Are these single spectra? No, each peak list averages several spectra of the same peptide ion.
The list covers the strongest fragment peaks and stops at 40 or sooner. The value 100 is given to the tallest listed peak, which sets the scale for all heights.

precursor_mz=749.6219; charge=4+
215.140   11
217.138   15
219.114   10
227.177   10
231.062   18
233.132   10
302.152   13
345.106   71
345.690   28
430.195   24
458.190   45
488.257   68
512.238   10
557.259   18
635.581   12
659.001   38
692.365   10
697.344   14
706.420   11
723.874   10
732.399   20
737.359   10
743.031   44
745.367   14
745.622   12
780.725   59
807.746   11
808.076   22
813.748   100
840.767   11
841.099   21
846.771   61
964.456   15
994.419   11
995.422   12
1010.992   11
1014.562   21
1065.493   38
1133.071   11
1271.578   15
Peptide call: DDNLVVLHDHYLDRVTDVADRFPDR (prob. 0.90)
Modified residues: none; Calculated monoisotopic mass: 2994.4584 Da; Share of listed intensity explained: 66%; Protein: Glycerophosphodiester phosphodiesterase, periplasmic (glpQ, P09394); Residues the ladder does not order: H10-D13, R14-D17, V18-D20, R21-R25
Fragment annotation: 231.062 is b2+, 345.106 is b3+, 345.690 is y5++, 430.195 is a4+, 458.190 is b4+, 488.257 is y8++, 557.259 is b5+, 659.001 is y16+++, 697.344 is y17+++, 723.874 is y12++, 743.031 is y18+++, 745.367 is precursor-NH3++++, 745.622 is precursor-NH3++++ isotope, 780.725 is y19+++, 813.748 is y20+++, 846.771 is y21+++, 1010.992 is b17++

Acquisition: The specimen is from Escherichia coli. Fragmentation | HCD.